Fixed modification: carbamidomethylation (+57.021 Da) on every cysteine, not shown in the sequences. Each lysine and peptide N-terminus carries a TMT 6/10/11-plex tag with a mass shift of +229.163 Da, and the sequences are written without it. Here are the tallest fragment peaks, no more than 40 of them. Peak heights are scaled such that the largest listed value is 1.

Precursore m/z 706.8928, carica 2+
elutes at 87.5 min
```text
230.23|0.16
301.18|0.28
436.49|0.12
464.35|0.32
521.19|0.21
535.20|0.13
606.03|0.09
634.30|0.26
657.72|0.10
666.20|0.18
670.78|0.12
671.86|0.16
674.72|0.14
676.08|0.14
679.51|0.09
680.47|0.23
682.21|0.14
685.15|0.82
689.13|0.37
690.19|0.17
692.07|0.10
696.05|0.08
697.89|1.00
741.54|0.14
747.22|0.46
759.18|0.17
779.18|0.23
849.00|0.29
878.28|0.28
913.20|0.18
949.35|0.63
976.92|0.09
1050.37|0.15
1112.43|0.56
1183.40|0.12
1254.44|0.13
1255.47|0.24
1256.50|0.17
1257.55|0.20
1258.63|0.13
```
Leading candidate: AYGILMATTSR
How sure: 99%
Modified residues: only the fixed ones; Molecular formula: C59[13C]4H106N15[15N]O18S; Mass error: +1.0 ppm; Matched intensity: 49%; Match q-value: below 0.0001; Organism: Mus musculus; Neutral mass: 1411.771 Da; Residues the ladder does not order: A7-T8, T9-R11
Marked peaks:
- y(5), 535.20
- y(6), 666.20
- y(7), 779.18
- y(9), 949.35
- y(10), 1112.43
- b(1), 301.18
- b(3), 521.19
- b(4), 634.30
- b(5), 747.22
- b(6), 878.28
- b(8), 1050.37
- y(4) or b(2), 464.35
- precursor-H2O(2+), 697.89

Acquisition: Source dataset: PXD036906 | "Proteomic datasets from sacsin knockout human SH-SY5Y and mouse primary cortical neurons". Sampled organism(s): Mus musculus. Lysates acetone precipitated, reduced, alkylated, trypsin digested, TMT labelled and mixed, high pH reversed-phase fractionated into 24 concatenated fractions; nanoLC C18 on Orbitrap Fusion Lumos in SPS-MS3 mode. The enzyme used for digestion was trypsin. For these spectra the fragmentation method was CID. Fragments were measured at unit resolution, so match them within 0.5 m/z.